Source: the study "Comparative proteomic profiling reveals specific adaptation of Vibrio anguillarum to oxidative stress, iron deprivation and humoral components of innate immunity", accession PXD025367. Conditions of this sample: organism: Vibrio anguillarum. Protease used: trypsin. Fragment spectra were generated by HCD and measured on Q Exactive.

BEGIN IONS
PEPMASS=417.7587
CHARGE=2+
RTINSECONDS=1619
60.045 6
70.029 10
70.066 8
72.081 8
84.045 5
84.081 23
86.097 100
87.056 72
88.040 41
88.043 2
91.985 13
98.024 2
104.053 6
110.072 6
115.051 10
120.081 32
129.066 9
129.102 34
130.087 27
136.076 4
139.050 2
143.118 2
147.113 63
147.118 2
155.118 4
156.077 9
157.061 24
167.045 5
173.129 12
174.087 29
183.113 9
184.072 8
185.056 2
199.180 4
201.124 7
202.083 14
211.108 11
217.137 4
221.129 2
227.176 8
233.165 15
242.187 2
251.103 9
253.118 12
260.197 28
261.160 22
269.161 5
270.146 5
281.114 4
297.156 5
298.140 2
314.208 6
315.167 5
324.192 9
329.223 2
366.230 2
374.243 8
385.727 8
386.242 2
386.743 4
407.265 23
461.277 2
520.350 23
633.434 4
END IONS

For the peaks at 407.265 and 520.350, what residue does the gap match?
The separation is 113.085, consistent with leucine or isoleucine (L/I) at residue mass 113.084.

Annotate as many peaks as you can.
147.113 is y1, 260.197 is y2, 407.265 is y3, 520.350 is y4, 633.434 is y5, 202.083 is b2, 315.167 is b3, 129.102 is y1-18, 130.087 is y1-17, 242.187 is y2-18, 184.072 is b2-18, 185.056 is b2-17, 297.156 is b3-18, 298.140 is b3-17, 87.056 is a1, 174.087 is a2, 173.129 is internal-SL-28, 183.113 is internal-SL-18, 199.180 is internal-LL-28, 201.124 is internal-SL, 227.176 is internal-LL, 233.165 is internal-LF-28, 261.160 is internal-LF, 314.208 is internal-SLL, 374.243 is internal-LLF, 461.277 is internal-SLLF, 60.045 is immonium S, 84.081 is immonium K-17, 86.097 is immonium L/I, 120.081 is immonium F

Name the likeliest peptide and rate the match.
NSLLFIK
Certainty: 0.99

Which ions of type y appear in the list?
y1, y2, y3, y4 and y5.

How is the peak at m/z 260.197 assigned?
What appears at m/z 260.197 is y2, namely the last 2 residues (IK), charge 1+.

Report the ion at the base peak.
The peak at m/z 86.097 is assigned to immonium L/I, which represents the immonium ion of leucine or isoleucine.

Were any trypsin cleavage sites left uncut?
None were missed.